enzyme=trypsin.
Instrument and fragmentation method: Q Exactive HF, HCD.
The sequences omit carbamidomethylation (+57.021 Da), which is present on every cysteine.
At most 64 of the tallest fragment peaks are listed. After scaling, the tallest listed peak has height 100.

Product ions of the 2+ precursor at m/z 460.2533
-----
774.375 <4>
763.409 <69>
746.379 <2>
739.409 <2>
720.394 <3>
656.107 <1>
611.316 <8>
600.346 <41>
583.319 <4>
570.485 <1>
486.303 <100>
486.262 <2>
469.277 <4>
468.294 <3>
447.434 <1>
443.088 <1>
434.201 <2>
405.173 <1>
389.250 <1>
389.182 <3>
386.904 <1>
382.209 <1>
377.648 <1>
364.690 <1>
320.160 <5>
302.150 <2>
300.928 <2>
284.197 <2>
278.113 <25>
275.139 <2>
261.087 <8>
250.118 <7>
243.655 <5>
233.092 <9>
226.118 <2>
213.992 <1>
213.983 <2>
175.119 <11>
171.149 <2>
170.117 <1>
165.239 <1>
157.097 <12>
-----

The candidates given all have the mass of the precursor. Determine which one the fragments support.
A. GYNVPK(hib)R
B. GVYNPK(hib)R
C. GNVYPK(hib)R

B: GVYNPK(hib)R. Matched ions (b and y): 4 for A, 9 for B and 4 for C.

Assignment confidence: highly likely, 90%
Annotated peaks: 175.12 -> y1 +R | 389.25 -> y2 +K(hib) | 486.30 -> y3 +P | 600.35 -> y4 +N | 763.41 -> y5 +Y | 382.21 -> y5(2+) | 157.10 -> b2 +GV | 320.16 -> b3 +Y | 434.20 -> b4 +N | 468.29 -> y3-H2O | 469.28 -> y3-NH3 | 583.32 -> y4-NH3 | 746.38 -> y5-NH3 | 302.15 -> b3-H2O | 250.12 -> internal YN-CO | 278.11 -> internal YN